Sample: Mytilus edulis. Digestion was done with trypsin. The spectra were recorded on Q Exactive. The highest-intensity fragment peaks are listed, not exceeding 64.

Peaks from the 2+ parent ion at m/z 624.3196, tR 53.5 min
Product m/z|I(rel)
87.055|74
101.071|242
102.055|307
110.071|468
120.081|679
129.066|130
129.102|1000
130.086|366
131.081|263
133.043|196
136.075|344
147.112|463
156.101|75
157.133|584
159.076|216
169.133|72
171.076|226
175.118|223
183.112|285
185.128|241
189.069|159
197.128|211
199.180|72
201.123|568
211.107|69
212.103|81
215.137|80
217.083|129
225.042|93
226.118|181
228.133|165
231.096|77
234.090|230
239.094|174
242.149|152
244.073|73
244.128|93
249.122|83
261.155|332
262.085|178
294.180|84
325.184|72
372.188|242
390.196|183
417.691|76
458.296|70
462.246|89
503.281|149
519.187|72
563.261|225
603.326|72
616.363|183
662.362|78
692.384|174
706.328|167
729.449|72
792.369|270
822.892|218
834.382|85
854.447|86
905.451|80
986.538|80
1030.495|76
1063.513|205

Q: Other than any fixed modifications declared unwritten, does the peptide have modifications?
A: Yes, namely carbamidomethylation on C1.

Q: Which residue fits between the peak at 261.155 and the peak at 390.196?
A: Observed difference: 129.041. Matching residue: glutamate (E). Residue mass: 129.043.

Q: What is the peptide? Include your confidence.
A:
1. C(+57.02)TEQILIENK, probability 99%

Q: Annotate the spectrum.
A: N immonium = 87.06, Q immonium = 101.07, E immonium = 102.06, y1-18 = 129.10, y1-17 = 130.09, a1 = 133.04, y1 = 147.11, a2 = 234.09, b2-18 = 244.07, y2-17 = 244.13, y2 = 261.16, b2 = 262.09, y3-18 = 372.19, y3 = 390.20, y4 = 503.28, b4 = 519.19, y5 = 616.36, y6 = 729.45